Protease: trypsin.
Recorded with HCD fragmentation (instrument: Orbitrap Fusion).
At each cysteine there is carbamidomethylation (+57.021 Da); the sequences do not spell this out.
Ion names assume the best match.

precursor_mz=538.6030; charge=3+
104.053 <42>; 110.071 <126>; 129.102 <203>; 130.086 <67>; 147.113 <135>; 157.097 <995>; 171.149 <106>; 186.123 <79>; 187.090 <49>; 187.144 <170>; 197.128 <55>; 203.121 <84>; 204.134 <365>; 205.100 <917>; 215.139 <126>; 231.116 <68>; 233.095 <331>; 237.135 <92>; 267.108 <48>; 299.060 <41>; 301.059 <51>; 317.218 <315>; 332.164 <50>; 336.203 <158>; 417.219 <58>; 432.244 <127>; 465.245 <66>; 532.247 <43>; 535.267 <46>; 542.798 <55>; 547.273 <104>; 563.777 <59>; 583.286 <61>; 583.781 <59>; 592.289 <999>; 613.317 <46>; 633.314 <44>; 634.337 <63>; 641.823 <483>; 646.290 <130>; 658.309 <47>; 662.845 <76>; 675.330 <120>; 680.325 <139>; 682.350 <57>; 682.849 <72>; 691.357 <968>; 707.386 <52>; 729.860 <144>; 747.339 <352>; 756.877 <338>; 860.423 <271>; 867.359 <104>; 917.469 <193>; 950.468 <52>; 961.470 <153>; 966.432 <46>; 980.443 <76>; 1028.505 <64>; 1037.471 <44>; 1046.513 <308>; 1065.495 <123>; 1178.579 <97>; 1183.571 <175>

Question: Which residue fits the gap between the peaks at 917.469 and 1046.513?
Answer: With a residue mass of 129.043, glutamate (E) matches the gap of 129.044.

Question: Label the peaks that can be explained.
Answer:
- y1 +K, 147.113
- y2 +G, 204.134
- y3 +L, 317.218
- y4 +D, 432.244
- y5 +D, 547.273
- y6 +Q, 675.330
- y7 +K[+114.0429], 917.469
- y8 +E, 1046.513
- y9 +H, 1183.571
- y9(2+), 592.289
- y10(2+) +V, 641.823
- y11(2+) +V, 691.357
- y12(2+) +M, 756.877
- b2 +TM, 233.095
- b3 +V, 332.164
- y1-18, 129.102
- y1-17, 130.086
- y2-18, 186.123
- y6-17, 658.309
- y8-18, 1028.505
- y9-18(2+), 583.286
- y9-17(2+), 583.781
- y10-17(2+), 633.314
- y11-18(2+), 682.350
- y11-17(2+), 682.849
- a2, 205.100
- internal MV-28, 203.121
- internal MV, 231.116
- internal VH, 237.135
- internal HE, 267.108
- internal VVH, 336.203
- internal VVHE, 465.245
- immonium M, 104.053
- immonium H, 110.071

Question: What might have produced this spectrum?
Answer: TMVVHEK[+114.0429]QDDLGK, 0.99

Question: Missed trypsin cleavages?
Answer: None were missed.

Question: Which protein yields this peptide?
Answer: Superoxide dismutase [Cu-Zn] (Sod1, P08228), residues 117 to 129.